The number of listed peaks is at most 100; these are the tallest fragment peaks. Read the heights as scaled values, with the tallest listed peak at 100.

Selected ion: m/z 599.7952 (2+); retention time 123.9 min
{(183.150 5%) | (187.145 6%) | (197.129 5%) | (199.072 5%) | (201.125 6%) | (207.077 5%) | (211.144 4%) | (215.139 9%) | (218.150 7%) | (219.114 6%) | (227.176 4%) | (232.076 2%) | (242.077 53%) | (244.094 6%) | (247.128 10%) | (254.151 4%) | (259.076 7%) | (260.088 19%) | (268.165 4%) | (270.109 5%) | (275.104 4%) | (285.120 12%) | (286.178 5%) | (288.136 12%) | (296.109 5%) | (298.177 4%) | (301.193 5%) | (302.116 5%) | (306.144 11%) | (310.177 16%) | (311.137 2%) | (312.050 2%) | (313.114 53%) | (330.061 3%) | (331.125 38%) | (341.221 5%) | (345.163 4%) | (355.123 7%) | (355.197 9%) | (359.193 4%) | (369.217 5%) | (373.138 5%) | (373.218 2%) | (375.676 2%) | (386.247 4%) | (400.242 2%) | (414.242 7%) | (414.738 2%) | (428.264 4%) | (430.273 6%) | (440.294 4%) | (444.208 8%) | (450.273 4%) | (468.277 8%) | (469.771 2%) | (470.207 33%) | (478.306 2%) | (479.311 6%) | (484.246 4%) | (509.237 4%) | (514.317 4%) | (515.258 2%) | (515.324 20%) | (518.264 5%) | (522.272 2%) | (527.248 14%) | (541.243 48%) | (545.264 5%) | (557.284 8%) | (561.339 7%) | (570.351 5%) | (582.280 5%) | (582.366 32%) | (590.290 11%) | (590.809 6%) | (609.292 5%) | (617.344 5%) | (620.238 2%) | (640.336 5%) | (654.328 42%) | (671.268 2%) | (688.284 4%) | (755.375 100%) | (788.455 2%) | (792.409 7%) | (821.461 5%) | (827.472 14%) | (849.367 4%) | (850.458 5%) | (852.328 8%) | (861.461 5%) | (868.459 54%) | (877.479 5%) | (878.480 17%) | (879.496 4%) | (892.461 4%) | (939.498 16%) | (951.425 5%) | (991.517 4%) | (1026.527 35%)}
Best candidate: [Carbamyl]-ESALTLAC[Carbamidomethyl]YK (99%)
Modifications: carbamylation on the N-terminus and carbamidomethylation on C8 | Formula: C51H83N13O18S | Monoisotopic mass: 1197.5700 Da | Mass error: +4.9 ppm | Matched intensity: 55% | Neutral mass: 1197.576 Da
Peaks accounted for: 187.145 [internal-LT-CO], 197.129 [internal-LT-H2O], 215.139 [internal-LT], 232.076 [internal-AC[Carbamidomethyl]], 242.077 [b2-H2O], 260.088 [b2], 268.165 [internal-ALT-H2O], 286.178 [internal-ALT], 310.177 [y2], 313.114 [b3-H2O], 331.125 [b3], 444.208 [b4], 470.207 [y3], 527.248 [b5-H2O], 541.243 [y4], 640.336 [b6-H2O], 654.328 [y5], 755.375 [y6], 868.459 [y7], 939.498 [y8], 1026.527 [y9]

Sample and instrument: Sample from Homo sapiens. Conditions of this sample: run type: fraction series; material: cell lysate tryptic digest; method: 2D SCX-RP UHPLC-MS/MS, long gradients; fraction: SCX flow-through. Protease for the digest: trypsin. The fragmentation method was HCD.